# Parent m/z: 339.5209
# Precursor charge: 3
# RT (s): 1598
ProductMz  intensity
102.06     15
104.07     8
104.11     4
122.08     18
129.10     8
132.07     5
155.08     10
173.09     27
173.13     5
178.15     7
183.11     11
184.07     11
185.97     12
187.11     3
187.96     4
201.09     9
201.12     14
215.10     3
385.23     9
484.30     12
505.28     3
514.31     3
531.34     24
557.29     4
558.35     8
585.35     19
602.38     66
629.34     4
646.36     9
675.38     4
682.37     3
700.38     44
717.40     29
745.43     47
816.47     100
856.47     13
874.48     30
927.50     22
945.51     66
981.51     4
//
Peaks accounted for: 102.06 -> immonium E; 173.09 -> a2; 173.13 -> TV-CO internal; 183.11 -> TV-H2O internal; 187.11 -> VD-CO internal; 201.09 -> b2; 201.12 -> TV internal; 215.10 -> VD internal; 385.23 -> y3-NH3; 484.30 -> y4-NH3; 585.35 -> y5-NH3; 602.38 -> y5; 700.38 -> y6-NH3; 717.40 -> y6; 816.47 -> y7; 927.50 -> b8; 945.51 -> y8
Putative peptide: AEVDTVRRA
Chance of being right: 0.99
Competing matches: none close
PTMs: none | Elemental formula: C41H73N15O15 | Monoisotopic mass: 1015.5411 Da | Share of listed intensity explained: 65% | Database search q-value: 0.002 | Protein: Plectin (PLEC, Q15149) | Protein positions: 3148-3156 | Neutral mass: 1015.541 Da | Order taken from the database: T5-R8

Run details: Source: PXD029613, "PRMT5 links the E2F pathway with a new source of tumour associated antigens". The sample was prepared from Homo sapiens. Protease digestion: not performed. The instrument was Orbitrap Fusion Lumos.